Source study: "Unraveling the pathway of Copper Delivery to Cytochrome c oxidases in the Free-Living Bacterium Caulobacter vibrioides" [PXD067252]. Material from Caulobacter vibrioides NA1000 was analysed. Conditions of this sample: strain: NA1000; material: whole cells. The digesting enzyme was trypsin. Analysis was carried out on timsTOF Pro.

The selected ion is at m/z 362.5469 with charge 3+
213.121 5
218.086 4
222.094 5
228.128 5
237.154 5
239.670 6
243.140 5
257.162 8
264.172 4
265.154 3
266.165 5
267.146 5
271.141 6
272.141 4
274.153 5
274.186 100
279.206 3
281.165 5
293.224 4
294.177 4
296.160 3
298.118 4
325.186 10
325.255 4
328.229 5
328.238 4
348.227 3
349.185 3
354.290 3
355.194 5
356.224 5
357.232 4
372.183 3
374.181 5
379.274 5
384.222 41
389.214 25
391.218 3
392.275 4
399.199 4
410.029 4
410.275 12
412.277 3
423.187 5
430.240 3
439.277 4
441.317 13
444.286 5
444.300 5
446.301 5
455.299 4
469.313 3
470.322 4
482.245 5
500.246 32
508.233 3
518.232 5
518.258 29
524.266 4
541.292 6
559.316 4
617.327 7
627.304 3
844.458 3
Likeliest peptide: LKNLVEDVR 99%
Mods: none
Elemental formula: C47H84N14O15
Intensity explained: 47%
Bond coverage: 6 of 8
Protein match: Protein translocase subunit SecD (secD, A0A0H3C9Q4)
Residues: 71-79
Species: Caulobacter vibrioides
Order taken from the database: L1-K2, V8-R9
Peak annotations:
- y2, 274.19
- y4-18, 500.25
- y4, 518.26
- y3, 389.21
- a4, 441.32
- y2-17, 257.16
- y5, 617.33
- b3, 356.22
- a3, 328.24
- int. KNLV, 455.30
- b4, 469.31
- y3-17, 372.18
- y7, 844.46